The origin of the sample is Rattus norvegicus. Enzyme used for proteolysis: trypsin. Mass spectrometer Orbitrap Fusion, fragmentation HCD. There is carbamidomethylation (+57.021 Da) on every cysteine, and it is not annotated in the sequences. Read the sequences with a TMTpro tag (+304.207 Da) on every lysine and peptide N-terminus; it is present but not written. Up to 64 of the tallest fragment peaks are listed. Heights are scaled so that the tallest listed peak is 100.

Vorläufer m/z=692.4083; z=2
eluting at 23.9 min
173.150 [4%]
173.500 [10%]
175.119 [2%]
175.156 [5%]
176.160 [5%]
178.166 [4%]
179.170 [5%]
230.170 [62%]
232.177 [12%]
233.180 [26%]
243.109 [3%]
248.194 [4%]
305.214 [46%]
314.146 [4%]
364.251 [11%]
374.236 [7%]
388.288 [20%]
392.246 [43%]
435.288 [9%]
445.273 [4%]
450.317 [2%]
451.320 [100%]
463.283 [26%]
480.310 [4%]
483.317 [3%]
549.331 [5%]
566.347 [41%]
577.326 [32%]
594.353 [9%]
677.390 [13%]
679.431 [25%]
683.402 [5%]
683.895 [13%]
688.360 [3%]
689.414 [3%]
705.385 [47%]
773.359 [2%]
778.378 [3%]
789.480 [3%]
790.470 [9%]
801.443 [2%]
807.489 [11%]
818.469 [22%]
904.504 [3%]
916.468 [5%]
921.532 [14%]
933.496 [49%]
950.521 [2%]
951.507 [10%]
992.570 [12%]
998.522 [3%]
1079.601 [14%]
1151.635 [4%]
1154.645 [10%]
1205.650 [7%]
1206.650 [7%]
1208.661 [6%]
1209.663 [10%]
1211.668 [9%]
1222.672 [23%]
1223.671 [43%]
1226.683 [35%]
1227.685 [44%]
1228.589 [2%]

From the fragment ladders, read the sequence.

The precursor ion (m/z 692.4083, charge 2+) has a neutral mass of 1382.802 Da.

y series read C-terminus first; origin at water plus a proton (19.018):
y1 451.320: +432.302 = K(+304.21)
y2 566.347: +115.027 = D
y3 679.431: +113.084 = L/I
y4 807.489: +128.058 = Q
y5 921.532: +114.043 = N
y6 992.570: +71.038 = A
Delta (MH+ - last y): 391.24 = S with the terminal +304.21

For the b series, read from the N-terminus and start from a proton (1.007):
b1 392.246: +391.239 = S with the terminal +304.21
b2 463.283: +71.037 = A
b3 577.326: +114.043 = N
b4 705.385: +128.059 = Q
b5 818.469: +113.084 = L/I
b6 933.496: +115.027 = D
Gap between the last b ion and the whole peptide (MH+, less water): 432.30 = K(+304.21)

Match = SANQLDK, mass (calc.) = 1382.801 Da. Telling L from I takes more than these masses.

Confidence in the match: 0.99
Fragment annotation: 243.11 is internal NQ | 305.21 is tag ion | 314.15 is internal ANQ | 364.25 is a1+ | 392.25 is b1+ | 435.29 is a2+ | 445.27 is b2-H2O+ | 451.32 is y1+ | 463.28 is b2+ | 549.33 is a3+ | 566.35 is y2+ | 577.33 is b3+ | 677.39 is a4+ | 679.43 is y3+ | 683.40 is parent-H2O++ | 683.90 is parent-NH3++ | 688.36 is b4-NH3+ | 705.39 is b4+ | 789.48 is y4-H2O+ | 790.47 is y4-NH3+ | 801.44 is b5-NH3+ | 807.49 is y4+ | 818.47 is b5+ | 904.50 is y5-NH3+ | 916.47 is b6-NH3+ | 921.53 is y5+ | 933.50 is b6+ | 992.57 is y6+